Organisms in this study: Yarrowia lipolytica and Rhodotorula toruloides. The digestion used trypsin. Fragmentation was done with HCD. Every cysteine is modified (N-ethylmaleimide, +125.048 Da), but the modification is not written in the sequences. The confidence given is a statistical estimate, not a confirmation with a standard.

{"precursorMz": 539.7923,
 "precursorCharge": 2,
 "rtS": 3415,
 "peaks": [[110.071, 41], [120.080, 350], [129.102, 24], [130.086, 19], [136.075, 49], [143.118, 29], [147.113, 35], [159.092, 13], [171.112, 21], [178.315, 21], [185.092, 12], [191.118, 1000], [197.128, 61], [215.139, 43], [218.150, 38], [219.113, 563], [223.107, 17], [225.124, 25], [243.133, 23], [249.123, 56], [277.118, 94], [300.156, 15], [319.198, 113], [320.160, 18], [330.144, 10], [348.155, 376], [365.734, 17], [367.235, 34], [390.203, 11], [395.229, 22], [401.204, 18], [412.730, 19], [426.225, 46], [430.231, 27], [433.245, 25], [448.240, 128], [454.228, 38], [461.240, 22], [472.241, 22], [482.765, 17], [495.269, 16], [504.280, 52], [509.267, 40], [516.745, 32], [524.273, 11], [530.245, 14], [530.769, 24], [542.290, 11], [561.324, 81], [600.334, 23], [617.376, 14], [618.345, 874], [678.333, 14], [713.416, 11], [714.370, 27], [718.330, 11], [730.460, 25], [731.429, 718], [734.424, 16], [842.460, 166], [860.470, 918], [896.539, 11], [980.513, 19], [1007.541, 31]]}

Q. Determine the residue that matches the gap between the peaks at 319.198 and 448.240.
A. The distance between the peaks is 129.042, which fits the residue mass of glutamate (E), 129.043.

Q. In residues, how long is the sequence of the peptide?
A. Number of residues: 10.

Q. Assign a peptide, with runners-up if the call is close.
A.
* AFEIGLETAK [very strong, 99%]

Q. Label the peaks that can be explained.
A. imm(F) = 120.08 | y_1-H2O+ = 129.10 | y_1-NH3+ = 130.09 | internal-IG-CO = 143.12 | y_1+ = 147.11 | internal-IG = 171.11 | a_2+ = 191.12 | internal-EI-CO = 215.14 | y_2+ = 218.15 | b_2+ = 219.11 | internal-EI-H2O = 225.12 | internal-EI = 243.13 | internal-FE-CO = 249.12 | internal-FE = 277.12 | internal-EIG = 300.16 | y_3+ = 319.20 | a_3+ = 320.16 | b_3-H2O+ = 330.14 | b_3+ = 348.16 | internal-FEI = 390.20 | internal-GLET = 401.20 | y_4-H2O+ = 430.23 | a_4+ = 433.25 | y_4+ = 448.24 | b_4+ = 461.24 | y_9-H2O++ = 495.27 | y_5+ = 561.32 | y_6-H2O+ = 600.33 | y_6+ = 618.35 | y_7-H2O+ = 713.42 | y_7+ = 731.43 | y_8-H2O+ = 842.46 | y_8+ = 860.47 | y_9+ = 1007.54

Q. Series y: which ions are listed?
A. y1, y2, y3, y4, y5, y6, y7, y8 and y9.